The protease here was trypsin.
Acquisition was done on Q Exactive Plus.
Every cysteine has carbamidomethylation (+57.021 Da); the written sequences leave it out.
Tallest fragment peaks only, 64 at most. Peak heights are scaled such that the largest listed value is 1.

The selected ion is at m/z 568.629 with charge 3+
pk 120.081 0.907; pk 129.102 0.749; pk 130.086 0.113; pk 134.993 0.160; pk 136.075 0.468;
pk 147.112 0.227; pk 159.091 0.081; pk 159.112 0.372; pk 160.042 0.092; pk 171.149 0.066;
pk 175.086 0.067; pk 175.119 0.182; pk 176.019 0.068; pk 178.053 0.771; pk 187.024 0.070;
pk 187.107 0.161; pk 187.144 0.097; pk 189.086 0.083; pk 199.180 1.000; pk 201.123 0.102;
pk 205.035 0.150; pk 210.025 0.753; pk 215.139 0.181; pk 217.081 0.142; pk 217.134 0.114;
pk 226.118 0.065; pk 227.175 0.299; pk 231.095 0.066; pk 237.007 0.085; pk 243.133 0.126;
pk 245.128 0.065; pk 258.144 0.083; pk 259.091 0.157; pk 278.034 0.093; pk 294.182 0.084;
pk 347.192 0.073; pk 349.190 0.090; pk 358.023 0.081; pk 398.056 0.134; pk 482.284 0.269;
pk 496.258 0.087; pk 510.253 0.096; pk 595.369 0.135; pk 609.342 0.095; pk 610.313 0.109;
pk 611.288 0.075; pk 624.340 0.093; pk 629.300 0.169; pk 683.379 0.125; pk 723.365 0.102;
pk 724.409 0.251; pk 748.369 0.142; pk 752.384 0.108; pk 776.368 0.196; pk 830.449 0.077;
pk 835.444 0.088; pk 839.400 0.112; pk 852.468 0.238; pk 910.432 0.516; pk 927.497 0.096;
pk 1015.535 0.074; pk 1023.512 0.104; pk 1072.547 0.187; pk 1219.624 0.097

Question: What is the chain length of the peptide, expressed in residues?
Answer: Residue count: 14.

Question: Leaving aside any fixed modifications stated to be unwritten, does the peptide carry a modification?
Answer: Nope.

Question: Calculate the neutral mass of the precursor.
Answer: 1702.865 Da, found by subtracting 1.00728 from the m/z and multiplying the difference by 3.

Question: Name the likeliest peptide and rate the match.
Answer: IIEEFGYQEIGHLR
Certainty: high, 99%
Close rivals: none found

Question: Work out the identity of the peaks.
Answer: a2 (199.18) | Imm-F (120.08) | Imm-Y (136.08) | b2 (227.18) | y4 (482.28) | y6 (724.41) | y7 (852.47) | y9 (1072.55) | y1 (175.12) | y5 (595.37) | y10^2 (610.31) | y10 (1219.62) | y7-17 (835.44) | y8 (1015.54)
Probable co-eluting peptide: RVGDGGSFPFAGALHSK (3+), giving y1 (147.11) | b7 (629.30) | y7 (683.38) | b8 (776.37) | y8 (830.45)